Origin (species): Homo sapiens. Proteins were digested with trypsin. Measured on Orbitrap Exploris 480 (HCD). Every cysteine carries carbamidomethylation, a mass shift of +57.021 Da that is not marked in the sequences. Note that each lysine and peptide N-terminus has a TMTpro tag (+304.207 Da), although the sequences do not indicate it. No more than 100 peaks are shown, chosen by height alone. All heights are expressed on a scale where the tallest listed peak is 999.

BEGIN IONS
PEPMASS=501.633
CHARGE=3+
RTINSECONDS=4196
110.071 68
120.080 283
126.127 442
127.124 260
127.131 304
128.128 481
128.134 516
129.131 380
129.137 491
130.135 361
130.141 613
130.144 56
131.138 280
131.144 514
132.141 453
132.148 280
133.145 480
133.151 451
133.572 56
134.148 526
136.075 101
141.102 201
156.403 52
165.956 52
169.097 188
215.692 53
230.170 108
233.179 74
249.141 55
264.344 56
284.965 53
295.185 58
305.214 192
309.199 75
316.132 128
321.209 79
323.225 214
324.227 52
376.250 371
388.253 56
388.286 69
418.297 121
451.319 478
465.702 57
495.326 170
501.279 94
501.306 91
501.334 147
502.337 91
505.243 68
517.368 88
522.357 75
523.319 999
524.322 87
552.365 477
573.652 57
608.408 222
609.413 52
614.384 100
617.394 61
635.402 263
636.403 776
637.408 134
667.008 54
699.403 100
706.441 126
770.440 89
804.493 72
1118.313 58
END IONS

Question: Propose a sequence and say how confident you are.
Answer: AFLPAM(ox)TK 99%

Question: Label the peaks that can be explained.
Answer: 120.080 (immonium F) | 126.127 (tag reporter) | 127.124 (tag reporter) | 127.131 (tag reporter) | 128.128 (tag reporter) | 128.134 (tag reporter) | 129.131 (tag reporter) | 129.137 (tag reporter) | 130.135 (tag reporter) | 130.141 (tag reporter) | 130.144 (tag reporter) | 131.138 (tag reporter) | 131.144 (tag reporter) | 132.141 (tag reporter) | 132.148 (tag reporter) | 133.145 (tag reporter) | 133.151 (tag reporter) | 134.148 (tag reporter) | 141.102 (internal PA-CO) | 169.097 (internal PA) | 305.214 (intact tag) | 316.132 (internal PAM(ox)) | 376.250 (b1) | 451.319 (y1) | 495.326 (a2) | 523.319 (b2) | 524.322 (b2 M+1) | 552.365 (y2) | 608.408 (a3) | 609.413 (a3 M+1) | 635.402 (y3-CH4SO) | 636.403 (b3) | 637.408 (b3 M+1) | 699.403 (y3) | 706.441 (y4-CH4SO) | 770.440 (y4) | 804.493 (b5)